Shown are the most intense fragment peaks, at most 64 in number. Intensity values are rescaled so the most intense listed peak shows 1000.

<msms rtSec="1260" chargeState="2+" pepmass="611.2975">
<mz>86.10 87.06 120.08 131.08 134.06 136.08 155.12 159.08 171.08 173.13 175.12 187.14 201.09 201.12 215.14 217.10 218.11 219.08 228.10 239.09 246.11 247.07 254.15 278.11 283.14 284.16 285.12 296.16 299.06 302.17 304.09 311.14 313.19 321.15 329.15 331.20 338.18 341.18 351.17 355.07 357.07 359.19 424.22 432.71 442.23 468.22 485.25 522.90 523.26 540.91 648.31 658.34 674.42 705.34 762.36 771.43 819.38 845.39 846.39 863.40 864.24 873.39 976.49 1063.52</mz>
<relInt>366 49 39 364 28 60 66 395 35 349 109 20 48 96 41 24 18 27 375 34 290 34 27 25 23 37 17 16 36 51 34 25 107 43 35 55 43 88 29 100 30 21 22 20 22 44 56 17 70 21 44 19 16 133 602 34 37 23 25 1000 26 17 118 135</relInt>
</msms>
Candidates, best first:
1. SASITGGYFYR | 99%
Formula: C56H80N14O17
Precursor mass error: -1.8 ppm
Bonds covered: 9 of 10
Observed mass: 1220.580 Da
Explained peaks: 86.10 (immonium L/I) | 120.08 (immonium F) | 131.08 (a2) | 136.08 (immonium Y) | 159.08 (b2) | 173.13 (internal SI-CO) | 175.12 (y1) | 187.14 (internal IT-CO) | 201.12 (internal SI) | 215.14 (internal IT) | 218.11 (a3) | 228.10 (b3-H2O) | 246.11 (b3) | 278.11 (internal GGY) | 283.14 (internal YF-CO) | 284.16 (internal SIT-H2O) | 302.17 (internal SIT) | 311.14 (internal YF) | 321.15 (y2-NH3) | 331.20 (a4) | 338.18 (y2) | 341.18 (b4-H2O) | 359.19 (b4) | 442.23 (b5-H2O) | 468.22 (y3-NH3) | 485.25 (y3) | 523.26 (y9-H2O++) | 648.31 (y4) | 705.34 (y5) | 762.36 (y6) | 845.39 (y7-H2O) | 846.39 (y7-H2O isotope) | 863.40 (y7) | 976.49 (y8) | 1063.52 (y9)

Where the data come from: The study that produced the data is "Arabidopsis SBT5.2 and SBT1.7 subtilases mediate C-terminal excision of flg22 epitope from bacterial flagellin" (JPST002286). Sample conditions: organism: Arabidopsis thaliana; strain: Columbia; material: native 2D gel piece of submerged culture medium; genotype: wild type; medium: B5 liquid medium with 1% sucrose; extract: in-gel Lys-C/trypsin digest. The peptides result from digestion with trypsin. Fragmentation by HCD; spectra measured on Q Exactive.